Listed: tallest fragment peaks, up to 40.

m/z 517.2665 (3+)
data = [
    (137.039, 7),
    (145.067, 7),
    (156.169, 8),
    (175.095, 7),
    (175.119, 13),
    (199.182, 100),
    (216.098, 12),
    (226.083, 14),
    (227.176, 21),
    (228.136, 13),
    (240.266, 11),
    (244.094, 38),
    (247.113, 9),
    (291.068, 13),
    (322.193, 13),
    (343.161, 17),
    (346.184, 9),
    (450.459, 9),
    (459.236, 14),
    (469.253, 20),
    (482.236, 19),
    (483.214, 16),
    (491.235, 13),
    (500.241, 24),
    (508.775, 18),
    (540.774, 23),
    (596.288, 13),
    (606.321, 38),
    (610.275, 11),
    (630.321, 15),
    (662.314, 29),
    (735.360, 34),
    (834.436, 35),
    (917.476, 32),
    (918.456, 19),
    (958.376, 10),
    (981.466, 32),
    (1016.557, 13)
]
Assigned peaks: 175.119 [y1] | 322.193 [y2] | 469.253 [y3] | 606.321 [y4] | 735.360 [y5] | 834.436 [y6] | 981.466 [y7] | 491.235 [y7^2+] | 540.774 [y8^2+] | 662.314 [y10^2+] | 227.176 [b2] | 459.236 [y7-CH4SO^2+] | 482.236 [y7-H2O^2+] | 508.775 [y8-CH4SO^2+] | 596.288 [y9-H2O^2+] | 199.182 [a2] | 216.098 [int(NE-CO)] | 226.083 [int(NE-H2O)] | 228.136 [int(LN)] | 244.094 [int(NE)] | 247.113 [int(VM(+15.99))] | 343.161 [int(NEV)] | 346.184 [int(VM(+15.99)V)]
Candidates, best first:
1) LLNEVM(+15.99)VEHFFR: high, 99%
PTMs: oxidation on M6; Chemical formula: C71H108N18O19S; Calculated monoisotopic mass: 1548.7759 Da; Explained intensity: 73%; Bonds covered: 9 of 11; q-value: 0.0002; Organism: Homo sapiens; Precursor neutral mass: 1548.778 Da; Residues whose order the peaks leave open: N3-E4

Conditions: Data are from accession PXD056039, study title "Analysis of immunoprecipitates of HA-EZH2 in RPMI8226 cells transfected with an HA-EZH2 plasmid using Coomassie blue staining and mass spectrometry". This one is from Homo sapiens. The sample: strain: RPMI8226; material: myeloma cell line immunoprecipitate; genotype: transfected with HA-EZH2 plasmid; treatment: anti-HA immunoprecipitation (bait HA-EZH2); extract: anti-HA immunoprecipitate, SDS-PAGE gel band, trypsin digest. Protease: trypsin. How were the spectra acquired? On LTQ Orbitrap, using HCD.